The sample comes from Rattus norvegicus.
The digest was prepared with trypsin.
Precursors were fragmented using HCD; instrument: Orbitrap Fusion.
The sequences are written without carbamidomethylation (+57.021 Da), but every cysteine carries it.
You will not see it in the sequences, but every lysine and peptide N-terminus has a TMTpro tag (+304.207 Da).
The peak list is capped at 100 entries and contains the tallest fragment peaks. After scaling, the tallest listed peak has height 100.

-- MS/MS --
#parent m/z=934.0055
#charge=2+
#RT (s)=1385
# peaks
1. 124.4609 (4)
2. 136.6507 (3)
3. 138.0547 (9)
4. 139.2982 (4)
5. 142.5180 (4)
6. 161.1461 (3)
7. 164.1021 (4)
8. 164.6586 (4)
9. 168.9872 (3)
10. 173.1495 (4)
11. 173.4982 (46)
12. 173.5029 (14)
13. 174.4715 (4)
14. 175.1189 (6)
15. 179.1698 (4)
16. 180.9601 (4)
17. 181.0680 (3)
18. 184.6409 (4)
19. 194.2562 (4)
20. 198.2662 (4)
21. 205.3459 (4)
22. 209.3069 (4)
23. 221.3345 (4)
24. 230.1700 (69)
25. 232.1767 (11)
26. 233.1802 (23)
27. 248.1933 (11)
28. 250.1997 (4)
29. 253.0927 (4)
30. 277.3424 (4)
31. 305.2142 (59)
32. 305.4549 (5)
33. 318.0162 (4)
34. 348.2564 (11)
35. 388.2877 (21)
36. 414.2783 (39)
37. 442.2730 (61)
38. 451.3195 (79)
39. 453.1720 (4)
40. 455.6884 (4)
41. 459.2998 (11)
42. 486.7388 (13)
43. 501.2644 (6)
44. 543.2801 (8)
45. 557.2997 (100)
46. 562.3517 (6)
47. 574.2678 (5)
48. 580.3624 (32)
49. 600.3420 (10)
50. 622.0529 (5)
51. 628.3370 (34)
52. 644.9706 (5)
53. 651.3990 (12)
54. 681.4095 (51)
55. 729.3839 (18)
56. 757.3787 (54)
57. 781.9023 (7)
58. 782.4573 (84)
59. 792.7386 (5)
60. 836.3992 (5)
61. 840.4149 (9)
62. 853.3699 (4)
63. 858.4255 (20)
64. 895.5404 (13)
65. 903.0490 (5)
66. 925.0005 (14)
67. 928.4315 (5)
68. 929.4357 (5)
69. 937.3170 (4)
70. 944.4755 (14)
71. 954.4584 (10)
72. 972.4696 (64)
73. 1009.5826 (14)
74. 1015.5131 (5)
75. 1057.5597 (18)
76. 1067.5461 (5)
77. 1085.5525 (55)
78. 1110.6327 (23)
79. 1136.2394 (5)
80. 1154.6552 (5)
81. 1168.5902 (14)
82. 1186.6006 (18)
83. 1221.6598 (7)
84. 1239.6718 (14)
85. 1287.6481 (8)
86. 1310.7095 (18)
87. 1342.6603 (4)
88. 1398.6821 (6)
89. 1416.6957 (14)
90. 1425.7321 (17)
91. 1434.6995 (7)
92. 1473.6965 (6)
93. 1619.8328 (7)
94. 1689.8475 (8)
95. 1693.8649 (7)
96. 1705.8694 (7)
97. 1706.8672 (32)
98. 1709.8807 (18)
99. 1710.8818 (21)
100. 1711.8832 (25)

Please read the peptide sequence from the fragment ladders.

The neutral mass of the precursor (m/z 934.0055, 2+) is 1865.996 Da.

y series, C-terminal residue first, counted from water plus a proton (19.018):
y1 451.3195: +432.3017 = K(+304.21)
y2 580.3624: +129.0429 = E
y3 681.4095: +101.0471 = T
y4 782.4573: +101.0478 = T
y5 895.5404: +113.0831 = L/I
y6 1009.5826: +114.0422 = N
y7 1110.6327: +101.0501 = T
y8 1239.6718: +129.0391 = E
y9 1310.7095: +71.0377 = A
y10 1425.7321: +115.0226 = D
From the last y ion to the intact peptide (MH+): 441.27 = H with the terminal +304.21

Here is the b series, read from the N-terminus and starting from a proton (1.007):
b1 442.2730: +441.2657 = H with the terminal +304.21
b2 557.2997: +115.0267 = D
b3 628.3370: +71.0373 = A
b4 757.3787: +129.0417 = E
b5 858.4255: +101.0468 = T
b6 972.4696: +114.0441 = N
b7 1085.5525: +113.0829 = L/I
b8 1186.6006: +101.0481 = T
b9 1287.6481: +101.0475 = T
b10 1416.6957: +129.0476 = E
(MH+ - H2O) less the final b ion: 432.30 = K(+304.21)

Answer: the peptide is HDAETNITTEK, with calculated mass 1865.998 Da. The steps do not tell L from I, so the letters chosen there are not shown by the ladders.

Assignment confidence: near certain, 99%
Ions assigned: 451.3195 [y1+]; 580.3624 [y2+]; 681.4095 [y3+]; 782.4573 [y4+]; 895.5404 [y5+]; 1009.5826 [y6+]; 1110.6327 [y7+]; 1239.6718 [y8+]; 1310.7095 [y9+]; 1425.7321 [y10+]; 442.2730 [b1+]; 557.2997 [b2+]; 628.3370 [b3+]; 757.3787 [b4+]; 858.4255 [b5+]; 972.4696 [b6+]; 486.7388 [b6++]; 1085.5525 [b7+]; 543.2801 [b7++]; 1186.6006 [b8+]; 1287.6481 [b9+]; 1416.6957 [b10+]; 562.3517 [y2-H2O+]; 1221.6598 [y8-H2O+]; 840.4149 [b5-H2O+]; 954.4584 [b6-H2O+]; 1067.5461 [b7-H2O+]; 1168.5902 [b8-H2O+]; 1398.6821 [b10-H2O+]; 414.2783 [a1+]; 600.3420 [a3+]; 729.3839 [a4+]; 944.4755 [a6+]; 1057.5597 [a7+]; 925.0005 [parent-H2O++]; 305.2142 [cleaved tag]